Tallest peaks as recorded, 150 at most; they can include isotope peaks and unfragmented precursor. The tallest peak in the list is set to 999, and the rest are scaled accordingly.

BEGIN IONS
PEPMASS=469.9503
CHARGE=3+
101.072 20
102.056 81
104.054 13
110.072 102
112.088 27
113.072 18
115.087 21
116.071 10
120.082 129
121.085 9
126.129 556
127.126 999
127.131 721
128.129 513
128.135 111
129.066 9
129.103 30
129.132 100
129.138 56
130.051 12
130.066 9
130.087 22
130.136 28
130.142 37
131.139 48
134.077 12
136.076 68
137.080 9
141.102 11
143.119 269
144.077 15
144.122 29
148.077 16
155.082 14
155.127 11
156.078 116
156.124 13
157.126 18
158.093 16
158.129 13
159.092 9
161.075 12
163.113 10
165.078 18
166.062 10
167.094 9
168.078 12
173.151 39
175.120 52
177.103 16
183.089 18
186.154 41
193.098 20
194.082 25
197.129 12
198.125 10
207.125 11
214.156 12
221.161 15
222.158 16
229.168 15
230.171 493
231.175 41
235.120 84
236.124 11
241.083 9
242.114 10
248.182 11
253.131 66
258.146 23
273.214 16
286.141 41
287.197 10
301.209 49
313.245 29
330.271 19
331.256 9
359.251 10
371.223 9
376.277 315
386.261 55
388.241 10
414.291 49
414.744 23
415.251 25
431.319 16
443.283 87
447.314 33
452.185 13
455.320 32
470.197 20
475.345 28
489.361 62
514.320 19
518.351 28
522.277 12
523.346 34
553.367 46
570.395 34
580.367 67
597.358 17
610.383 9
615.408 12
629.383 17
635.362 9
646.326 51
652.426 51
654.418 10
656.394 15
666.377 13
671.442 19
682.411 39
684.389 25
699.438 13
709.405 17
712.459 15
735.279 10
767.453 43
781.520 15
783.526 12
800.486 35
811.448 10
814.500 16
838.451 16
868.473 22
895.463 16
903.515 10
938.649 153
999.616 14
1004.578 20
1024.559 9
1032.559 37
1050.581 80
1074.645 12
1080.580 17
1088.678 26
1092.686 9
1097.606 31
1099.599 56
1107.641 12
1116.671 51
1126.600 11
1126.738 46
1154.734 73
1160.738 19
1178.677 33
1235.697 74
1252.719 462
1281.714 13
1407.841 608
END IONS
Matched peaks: {"102.056": "imm E", "112.088": "imm R-NH3", "120.082": "imm F", "121.085": "imm F iso1", "126.129": "reporter ion", "127.126": "reporter ion", "127.131": "reporter ion", "128.129": "reporter ion", "128.135": "reporter ion", "129.132": "reporter ion", "129.138": "reporter ion", "130.136": "reporter ion", "130.142": "reporter ion", "131.139": "reporter ion", "230.171": "intact tag", "231.175": "intact tag iso1", "273.214": "a1", "301.209": "b1", "359.251": "y1-NH3", "376.277": "y1", "414.291": "b2", "414.744": "b5++", "523.346": "y2", "553.367": "b3-NH3", "570.395": "b3", "580.367": "y3", "671.442": "a4", "682.411": "b4-NH3", "699.438": "b4", "709.405": "y4", "811.448": "b5-NH3", "838.451": "y5", "868.473": "b6-NH3", "1107.641": "y7", "1407.841": "prec"}
Leading candidate: [+229.1629]-ALREEGFK[+229.1629] - secure, 99%
Modified residues: a TMT 6/10/11-plex tag on the N-terminus and a TMT 6/10/11-plex tag on K8
Backbone bonds with an ion: 7 of 7
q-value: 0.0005
Protein match: Carbamoyl phosphate synthase large chain (carB2, Q0K8Y0)
Precursor neutral mass: 1406.829 Da

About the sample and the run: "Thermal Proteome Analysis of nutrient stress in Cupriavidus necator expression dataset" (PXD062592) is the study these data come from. Sample: Cupriavidus necator H16. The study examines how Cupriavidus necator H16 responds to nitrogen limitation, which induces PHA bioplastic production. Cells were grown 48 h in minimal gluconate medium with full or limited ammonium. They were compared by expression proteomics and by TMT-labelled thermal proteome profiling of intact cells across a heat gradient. Conditions of this sample: strain: H16; material: cells. Protein cleavage by trypsin. Which instrument? Q Exactive. Where isotope peaks gave a fragment's charge, it was converted to its singly charged m/z.